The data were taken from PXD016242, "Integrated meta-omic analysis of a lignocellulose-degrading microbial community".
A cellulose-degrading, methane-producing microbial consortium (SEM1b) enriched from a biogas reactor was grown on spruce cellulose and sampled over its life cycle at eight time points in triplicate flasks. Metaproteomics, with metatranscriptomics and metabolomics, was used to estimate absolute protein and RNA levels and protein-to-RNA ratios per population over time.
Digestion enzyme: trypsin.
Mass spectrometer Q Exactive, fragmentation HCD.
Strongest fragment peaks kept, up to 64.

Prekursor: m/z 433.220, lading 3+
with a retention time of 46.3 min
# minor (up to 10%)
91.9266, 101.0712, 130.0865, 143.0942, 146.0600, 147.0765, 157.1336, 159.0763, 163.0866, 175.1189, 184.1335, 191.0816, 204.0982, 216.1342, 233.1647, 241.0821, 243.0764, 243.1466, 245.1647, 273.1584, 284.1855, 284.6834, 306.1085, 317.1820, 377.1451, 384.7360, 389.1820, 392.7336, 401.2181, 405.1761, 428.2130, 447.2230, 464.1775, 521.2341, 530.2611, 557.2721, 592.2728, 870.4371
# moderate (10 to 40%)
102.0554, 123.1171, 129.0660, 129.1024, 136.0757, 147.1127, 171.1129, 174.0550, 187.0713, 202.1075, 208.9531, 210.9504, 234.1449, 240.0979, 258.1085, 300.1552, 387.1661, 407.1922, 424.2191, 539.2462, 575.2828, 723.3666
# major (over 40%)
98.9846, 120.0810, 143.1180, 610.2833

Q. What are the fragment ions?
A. immonium Q 101.0712; immonium E 102.0554; immonium F 120.0810; y1-H2O 129.1024; y1-NH3 130.0865; a2 143.1180; y1 147.1127; AD-CO internal 159.0763; b2 171.1129; AD internal 187.0713; y3-NH3++ 204.0982; y2-H2O 216.1342; y2 234.1449; EQ-H2O internal 240.0979; EQ internal 258.1085; b3 300.1552; DW[Trp->Kynurenin] internal 306.1085; ADW[Trp->Kynurenin] internal 377.1451; EQF-H2O internal 387.1661; EQF internal 405.1761; y3-NH3 407.1922; y3 424.2191; b4 428.2130; FLAD internal 447.2230; ADW[Trp->Kynurenin]S internal 464.1775; y4-H2O 521.2341; y4 539.2462; b5-H2O 557.2721; b5 575.2828; y5-H2O 592.2728; y5 610.2833; y6 723.3666; y7 870.4371

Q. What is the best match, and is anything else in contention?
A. GLEQFLADW[Trp->Kynurenin]SK
Reliability: very likely

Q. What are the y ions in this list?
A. y1, y2, y3, y4, y5, y6 and y7.